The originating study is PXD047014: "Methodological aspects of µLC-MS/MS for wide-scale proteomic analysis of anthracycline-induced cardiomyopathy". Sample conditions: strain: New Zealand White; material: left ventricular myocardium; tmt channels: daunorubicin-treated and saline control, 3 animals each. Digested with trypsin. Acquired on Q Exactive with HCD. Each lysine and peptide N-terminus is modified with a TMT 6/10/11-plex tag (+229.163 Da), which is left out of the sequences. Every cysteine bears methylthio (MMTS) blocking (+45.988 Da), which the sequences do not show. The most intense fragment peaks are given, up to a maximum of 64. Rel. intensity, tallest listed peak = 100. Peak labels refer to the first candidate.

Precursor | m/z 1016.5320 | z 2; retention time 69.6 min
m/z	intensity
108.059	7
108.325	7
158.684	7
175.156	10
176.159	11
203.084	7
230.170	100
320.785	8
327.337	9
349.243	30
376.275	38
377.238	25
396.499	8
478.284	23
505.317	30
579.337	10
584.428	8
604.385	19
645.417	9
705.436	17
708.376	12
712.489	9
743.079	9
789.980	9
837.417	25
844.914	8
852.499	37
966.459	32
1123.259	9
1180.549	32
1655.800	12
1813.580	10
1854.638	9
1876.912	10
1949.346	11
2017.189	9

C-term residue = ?
K, lysine.

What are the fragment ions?
376.275 -> y1 +K, 505.317 -> y2 +E, 604.385 -> y3 +V, 705.436 -> y4 +T, 852.499 -> y5 +F, 1655.800 -> y12, 377.238 -> b1 +F, 478.284 -> b2 +T, 579.337 -> b3 +T, 708.376 -> b4 +E, 837.417 -> b5 +E, 966.459 -> b6 +E, 1180.549 -> b8 +VD, 349.243 -> a1, 230.170 -> cleaved tag

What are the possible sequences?
FTTEEEVDFTVEK
Reliability: 99%
Close rivals: none

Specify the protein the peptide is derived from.
Copine-1 (CPNE1, A0A5F9C7C8), residues 408 to 420 (shared; other genes: 1).

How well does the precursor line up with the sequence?
Computed m/z 1016.5300, giving +2.0 ppm error.

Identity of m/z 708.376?
Ion: b4. m/z: 708.376. Corresponds to the first 4 residues (FTTE), charge 1+.

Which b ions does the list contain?
b1, b2, b3, b4, b5, b6 and b8.